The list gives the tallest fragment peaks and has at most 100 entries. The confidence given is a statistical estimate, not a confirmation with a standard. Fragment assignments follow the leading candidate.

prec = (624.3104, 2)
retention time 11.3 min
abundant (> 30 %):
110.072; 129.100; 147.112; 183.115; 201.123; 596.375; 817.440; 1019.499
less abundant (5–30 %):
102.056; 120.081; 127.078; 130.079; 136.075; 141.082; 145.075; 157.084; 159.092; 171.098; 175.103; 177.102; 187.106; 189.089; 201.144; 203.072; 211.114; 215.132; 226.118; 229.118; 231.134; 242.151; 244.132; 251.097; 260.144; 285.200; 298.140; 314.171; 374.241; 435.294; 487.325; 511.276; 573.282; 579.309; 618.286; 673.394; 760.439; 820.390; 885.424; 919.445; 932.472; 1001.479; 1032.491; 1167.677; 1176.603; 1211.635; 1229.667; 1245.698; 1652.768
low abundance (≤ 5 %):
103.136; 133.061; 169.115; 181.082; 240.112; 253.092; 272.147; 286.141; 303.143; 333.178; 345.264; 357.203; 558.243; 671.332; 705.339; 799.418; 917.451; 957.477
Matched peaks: a2 (201.12); y10 (1019.50); y8 (817.44); y1 (147.11); y9 (932.47); y6 (673.39); a1 (102.06); b2 (229.12); y3 (374.24); y4 (487.33); b3-H2O (298.14); y10-H2O (1001.48); y8-H2O (799.42)
Putative IDs:
1. EVSDGSGEINIK - high
PTMs: none
Theoretical neutral mass: 1246.6041 Da
Observed mass: 1246.606 Da
Order not fixed by the main ion series: E1-V2, G5-S6, G7-E8, N10-I11

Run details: Protease: trypsin.